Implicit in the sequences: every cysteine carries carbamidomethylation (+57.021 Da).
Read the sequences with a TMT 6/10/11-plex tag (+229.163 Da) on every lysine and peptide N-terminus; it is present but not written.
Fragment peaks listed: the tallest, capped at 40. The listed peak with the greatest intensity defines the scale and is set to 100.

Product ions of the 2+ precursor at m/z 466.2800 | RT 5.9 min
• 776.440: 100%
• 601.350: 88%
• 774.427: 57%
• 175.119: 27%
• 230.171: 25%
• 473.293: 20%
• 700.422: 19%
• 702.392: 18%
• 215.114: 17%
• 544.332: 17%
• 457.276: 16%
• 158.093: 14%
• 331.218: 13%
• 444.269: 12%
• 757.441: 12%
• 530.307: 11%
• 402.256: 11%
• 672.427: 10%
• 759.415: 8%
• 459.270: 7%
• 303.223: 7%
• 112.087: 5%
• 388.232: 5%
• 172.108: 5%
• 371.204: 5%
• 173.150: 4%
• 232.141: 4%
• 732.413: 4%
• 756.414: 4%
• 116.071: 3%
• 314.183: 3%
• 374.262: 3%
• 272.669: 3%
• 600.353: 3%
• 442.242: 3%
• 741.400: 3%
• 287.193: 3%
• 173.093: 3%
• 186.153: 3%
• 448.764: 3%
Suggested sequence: TAAAGVGR
Estimated probability: 99%
Chemical formula: C36[13C]4H71N12[15N]O12
Monoisotopic mass: 930.5450 Da
Precursor error: +0.5 ppm
Bonds covered: 7 of 7
Source protein: Intraflagellar transport protein 74 (IFT74, Q6RCE1)
Organism: Chlamydomonas reinhardtii
Order not fixed by the main ion series: none
Peak annotations:
- 112.09: imm R-NH3
- 158.09: y1-NH3
- 175.12: y1
- 215.11: y2-NH3
- 230.17: tag ion
- 232.14: y2
- 303.22: a1
- 314.18: y3-NH3
- 331.22: b1
- 371.20: y4-NH3
- 374.26: a2
- 388.23: y4
- 402.26: b2
- 442.24: y5-NH3
- 457.28: precursor-H2O++
- 459.27: y5
- 473.29: b3
- 530.31: y6
- 544.33: b4
- 601.35: b5
- 672.43: a6
- 700.42: b6
- 757.44: b7

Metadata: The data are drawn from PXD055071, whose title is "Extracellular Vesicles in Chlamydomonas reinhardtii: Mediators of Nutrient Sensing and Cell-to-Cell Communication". The biological source of the sample is Chlamydomonas reinhardtii. Sample details: material: extracellular vesicles from culture medium. Digestion of the proteins employed trypsin. Precursors were fragmented using HCD; instrument: Orbitrap Fusion.